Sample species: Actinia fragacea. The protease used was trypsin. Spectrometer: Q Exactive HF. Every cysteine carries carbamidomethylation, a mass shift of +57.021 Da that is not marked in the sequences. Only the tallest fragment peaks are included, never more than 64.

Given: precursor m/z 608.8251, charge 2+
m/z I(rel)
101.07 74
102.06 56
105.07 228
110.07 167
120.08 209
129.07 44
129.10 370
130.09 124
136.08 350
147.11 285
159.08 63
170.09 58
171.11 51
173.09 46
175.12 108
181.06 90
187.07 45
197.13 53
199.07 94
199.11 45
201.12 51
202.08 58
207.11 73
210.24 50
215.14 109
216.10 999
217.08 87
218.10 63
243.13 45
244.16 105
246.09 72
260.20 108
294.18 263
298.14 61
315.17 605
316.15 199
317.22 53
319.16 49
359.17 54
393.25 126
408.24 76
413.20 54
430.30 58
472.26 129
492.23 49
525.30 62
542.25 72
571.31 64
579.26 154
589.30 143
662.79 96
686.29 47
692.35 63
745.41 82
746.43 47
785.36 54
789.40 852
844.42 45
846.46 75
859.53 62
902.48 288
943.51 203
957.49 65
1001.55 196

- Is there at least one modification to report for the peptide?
  None.

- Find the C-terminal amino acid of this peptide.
  Lysine, i.e. K.

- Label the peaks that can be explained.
  147.11 y1+ +K, 492.23 y4+ +DET, 579.26 y5+ +S, 692.35 y6+ +I, 789.40 y7+ +P, 902.48 y8+ +L, 1001.55 y9+ +V, 216.10 b2+ +SQ, 315.17 b3+ +V, 525.30 b5+ +LP, 129.10 y1-H2O+, 130.09 y1-NH3+, 199.07 b2-NH3+, 298.14 b3-NH3+, 201.12 internal IS, 316.15 internal ISD, 413.20 internal PISD, 542.25 internal PISDE, 101.07 Q immonium, 102.06 E immonium

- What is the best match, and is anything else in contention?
  SQVLPISDETK, probability 0.99